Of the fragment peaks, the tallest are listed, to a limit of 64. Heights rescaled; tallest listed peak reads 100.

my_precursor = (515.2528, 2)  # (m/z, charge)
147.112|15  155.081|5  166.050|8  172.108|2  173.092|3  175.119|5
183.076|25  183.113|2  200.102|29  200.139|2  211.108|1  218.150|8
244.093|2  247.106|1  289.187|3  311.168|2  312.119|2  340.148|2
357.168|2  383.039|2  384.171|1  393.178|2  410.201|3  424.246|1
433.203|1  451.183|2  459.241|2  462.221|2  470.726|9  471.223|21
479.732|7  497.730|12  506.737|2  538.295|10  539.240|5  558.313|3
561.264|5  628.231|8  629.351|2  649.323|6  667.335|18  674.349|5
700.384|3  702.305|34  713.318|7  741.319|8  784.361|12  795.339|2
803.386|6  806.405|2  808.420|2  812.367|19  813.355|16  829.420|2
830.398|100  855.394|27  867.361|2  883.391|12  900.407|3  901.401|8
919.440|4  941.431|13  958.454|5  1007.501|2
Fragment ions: 147.11 y1; 218.15 y2; 289.19 y3; 667.34 y6; 830.40 y7; 958.45 y8; 479.73 y8²⁺; 200.10 b2; 628.23 b5; 741.32 b6; 883.39 b8; 200.14 y2-H2O; 649.32 y6-H2O; 941.43 y8-NH3; 470.73 y8-H2O²⁺; 471.22 y8-NH3²⁺; 183.08 b2-NH3; 172.11 a2; 713.32 a6; 855.39 a8; 506.74 precursor-NH3²⁺
Peptide candidates:
  AQYENIAAK with a sodium ion in place of a proton (+21.982 Da) (unlocalised)	0.90

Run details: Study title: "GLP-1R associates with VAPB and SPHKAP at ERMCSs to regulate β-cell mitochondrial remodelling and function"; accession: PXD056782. The biological material was derived from Rattus norvegicus. Conditions of this sample: material: beta cell line (insulinoma cells); extract: anti-FLAG co-immunoprecipitate, on-bead tryptic digest. Proteins were subjected to digestion with trypsin. Fragmentation was carried out by HCD, with Q Exactive as the instrument.